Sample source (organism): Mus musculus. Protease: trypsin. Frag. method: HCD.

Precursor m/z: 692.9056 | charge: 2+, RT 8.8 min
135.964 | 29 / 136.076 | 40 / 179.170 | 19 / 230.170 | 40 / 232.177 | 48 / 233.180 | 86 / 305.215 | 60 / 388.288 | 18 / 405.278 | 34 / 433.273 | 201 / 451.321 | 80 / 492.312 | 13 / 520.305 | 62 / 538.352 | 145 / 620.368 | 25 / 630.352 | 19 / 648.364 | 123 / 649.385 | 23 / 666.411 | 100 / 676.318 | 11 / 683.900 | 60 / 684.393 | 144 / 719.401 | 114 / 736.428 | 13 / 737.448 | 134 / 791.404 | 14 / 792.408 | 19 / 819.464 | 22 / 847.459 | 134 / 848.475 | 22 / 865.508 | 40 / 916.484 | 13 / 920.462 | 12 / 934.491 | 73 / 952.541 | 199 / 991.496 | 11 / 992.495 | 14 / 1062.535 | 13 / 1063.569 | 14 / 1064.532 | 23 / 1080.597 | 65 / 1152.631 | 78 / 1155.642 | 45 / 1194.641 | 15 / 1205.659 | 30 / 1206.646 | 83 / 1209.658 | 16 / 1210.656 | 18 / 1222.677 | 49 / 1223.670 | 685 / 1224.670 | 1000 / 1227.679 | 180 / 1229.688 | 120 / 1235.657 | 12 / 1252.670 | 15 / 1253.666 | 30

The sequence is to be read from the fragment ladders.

The precursor appears at m/z 692.9056 with charge 2+; its neutral mass is 1383.797 Da.

The y series goes from the C-terminus, and its starting value is water plus a proton (19.018):
y1 451.321: +432.303 = K(+304.21)
y2 538.352: +87.031 = S
y3 666.411: +128.059 = Q
y4 737.448: +71.037 = A
y5 865.508: +128.060 = Q
y6 952.541: +87.033 = S
From the last y ion to the intact peptide (MH+): 432.26 = Q with the terminal +304.21

From a start of one proton (1.007), the b ions read from the N-terminal end:
b1 433.273: +432.266 = Q with the terminal +304.21
b2 520.305: +87.032 = S
b3 648.364: +128.059 = Q
b4 719.401: +71.037 = A
b5 847.459: +128.058 = Q
b6 934.491: +87.032 = S
From the final b ion to the whole peptide (MH+ minus water): 432.30 = K(+304.21)

Matched to [TMTpro]-QSQAQSK[TMTpro], 1383.797 Da calc.

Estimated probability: 0.99
Peak annotations:
m/z 451.321: y1
m/z 538.352: y2
m/z 666.411: y3
m/z 737.448: y4
m/z 865.508: y5
m/z 952.541: y6
m/z 433.273: b1
m/z 520.305: b2
m/z 648.364: b3
m/z 719.401: b4
m/z 847.459: b5
m/z 934.491: b6
m/z 649.385: y3-NH3
m/z 848.475: y5-NH3
m/z 630.352: b3-H2O
m/z 916.484: b6-H2O
m/z 405.278: a1
m/z 492.312: a2
m/z 620.368: a3
m/z 819.464: a5
m/z 683.900: p-H2O 2+
m/z 684.393: p-NH3 2+
m/z 305.215: tag ion